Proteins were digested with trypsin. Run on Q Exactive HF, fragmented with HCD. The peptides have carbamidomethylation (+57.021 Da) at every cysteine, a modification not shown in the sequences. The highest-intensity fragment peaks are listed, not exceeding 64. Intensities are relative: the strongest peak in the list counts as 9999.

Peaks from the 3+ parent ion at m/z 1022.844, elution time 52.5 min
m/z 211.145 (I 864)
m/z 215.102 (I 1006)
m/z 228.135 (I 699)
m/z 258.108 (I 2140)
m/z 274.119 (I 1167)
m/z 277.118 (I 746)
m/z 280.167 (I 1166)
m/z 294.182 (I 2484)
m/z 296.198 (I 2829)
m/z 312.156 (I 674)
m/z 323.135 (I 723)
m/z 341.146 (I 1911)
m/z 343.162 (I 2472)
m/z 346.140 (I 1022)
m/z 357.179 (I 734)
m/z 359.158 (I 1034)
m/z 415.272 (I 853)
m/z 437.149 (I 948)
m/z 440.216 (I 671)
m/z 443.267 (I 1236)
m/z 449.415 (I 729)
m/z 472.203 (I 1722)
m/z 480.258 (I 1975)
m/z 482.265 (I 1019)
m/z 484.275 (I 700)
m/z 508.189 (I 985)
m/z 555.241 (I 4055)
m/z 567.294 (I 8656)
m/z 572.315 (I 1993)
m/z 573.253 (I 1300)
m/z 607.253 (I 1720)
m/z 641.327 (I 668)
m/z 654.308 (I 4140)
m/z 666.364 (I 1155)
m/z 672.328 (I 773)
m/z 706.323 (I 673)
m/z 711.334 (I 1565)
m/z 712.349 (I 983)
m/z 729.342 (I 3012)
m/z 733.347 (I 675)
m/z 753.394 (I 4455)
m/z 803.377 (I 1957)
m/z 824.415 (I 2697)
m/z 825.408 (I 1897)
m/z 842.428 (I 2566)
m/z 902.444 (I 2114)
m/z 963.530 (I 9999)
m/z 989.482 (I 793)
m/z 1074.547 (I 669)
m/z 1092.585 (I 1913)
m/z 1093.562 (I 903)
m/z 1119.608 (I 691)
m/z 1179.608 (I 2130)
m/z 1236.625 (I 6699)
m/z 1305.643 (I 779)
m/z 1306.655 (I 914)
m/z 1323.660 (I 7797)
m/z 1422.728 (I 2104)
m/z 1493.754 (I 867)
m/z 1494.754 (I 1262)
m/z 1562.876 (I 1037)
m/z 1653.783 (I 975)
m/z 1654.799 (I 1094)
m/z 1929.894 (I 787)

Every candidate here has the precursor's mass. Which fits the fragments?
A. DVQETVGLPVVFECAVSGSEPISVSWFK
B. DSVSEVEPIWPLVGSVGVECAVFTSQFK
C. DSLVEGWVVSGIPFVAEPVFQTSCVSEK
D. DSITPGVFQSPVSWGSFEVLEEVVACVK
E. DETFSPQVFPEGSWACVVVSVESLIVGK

The peptide is DVQETVGLPVVFECAVSGSEPISVSWFK (A). The b and y ion matches total 22 for A, 1 for B, 0 for C, 0 for D and 0 for E.

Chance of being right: 0.99
Labelled peaks:
963.530  y8
567.294  y4
1323.660  y12
1236.625  y11
753.394  y6
654.308  b6-H2O
555.241  b5-H2O
729.342  b7
296.198  internal PVV
824.415  b8-H2O
842.428  b8
294.182  y2
343.162  b3
258.108  internal QE
1179.608  y10
1422.728  y13
480.258  y3
1092.585  y9
341.146  internal QET-H2O
825.408  b8-NH3
472.203  b4
711.334  b7-H2O
573.253  b5
1494.754  y14 isotope
443.267  internal PVVF
274.119  internal SW
666.364  y5
1654.799  y15 isotope
359.158  internal QET
482.265  y8^2+
215.102  b2
508.189  internal FECA
1653.783  y15
437.149  internal FEC
1306.655  y12-H2O isotope
1493.754  y14
211.145  internal LP
1929.894  y17
1305.643  y12-H2O
672.328  b6
277.118  internal FE
357.179  internal VQE
484.275  internal PISVS
228.135  internal VQ
1119.608  b11-H2O
1074.547  y9-H2O